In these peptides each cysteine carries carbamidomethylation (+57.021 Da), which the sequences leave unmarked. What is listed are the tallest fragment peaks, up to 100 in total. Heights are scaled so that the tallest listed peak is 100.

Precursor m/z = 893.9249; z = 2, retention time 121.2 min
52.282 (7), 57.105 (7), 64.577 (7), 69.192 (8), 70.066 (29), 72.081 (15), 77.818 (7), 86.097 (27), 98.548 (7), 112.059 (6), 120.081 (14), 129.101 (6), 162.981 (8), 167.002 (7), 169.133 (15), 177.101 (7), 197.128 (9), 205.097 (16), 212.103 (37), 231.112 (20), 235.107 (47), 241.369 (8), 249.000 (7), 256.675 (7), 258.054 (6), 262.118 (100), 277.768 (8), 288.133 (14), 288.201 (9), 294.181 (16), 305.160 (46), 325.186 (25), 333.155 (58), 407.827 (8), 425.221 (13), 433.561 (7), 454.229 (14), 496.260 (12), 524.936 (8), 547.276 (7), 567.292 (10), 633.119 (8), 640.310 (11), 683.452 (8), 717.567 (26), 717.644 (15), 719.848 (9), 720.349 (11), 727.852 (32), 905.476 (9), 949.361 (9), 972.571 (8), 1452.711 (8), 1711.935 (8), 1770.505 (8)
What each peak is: 262.118: b3, 333.155: b4, 305.160: a4, 212.103: internal-PN, 727.852: y13++, 70.066: immonium P, 86.097: immonium L/I, 325.186: internal-PNI, 205.097: b2, 294.181: y2, 72.081: immonium V, 120.081: immonium F, 454.229: internal-PNIE, 425.221: y3, 496.260: y4, 640.310: b7-NH3, 567.292: y5, 177.101: a2, 129.101: y1-H2O
Possible sequences:
  GFGAPNIEGYDVAAMFK (highly likely, 90%)
Chemical formula: C82H119N19O24S
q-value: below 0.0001
Measured neutral mass: 1785.835 Da
Order not fixed by the main ion series: G1-F2, P5-V12, F16-K17

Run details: Material from Cryptococcus neoformans VNI was analysed. Sample conditions: strain: clinical isolate 2807 (VNI); material: cytoplasmic protein extract of yeast cells; medium: minimal medium. Proteolysis was carried out with trypsin. The peptides were measured on Q Exactive HF.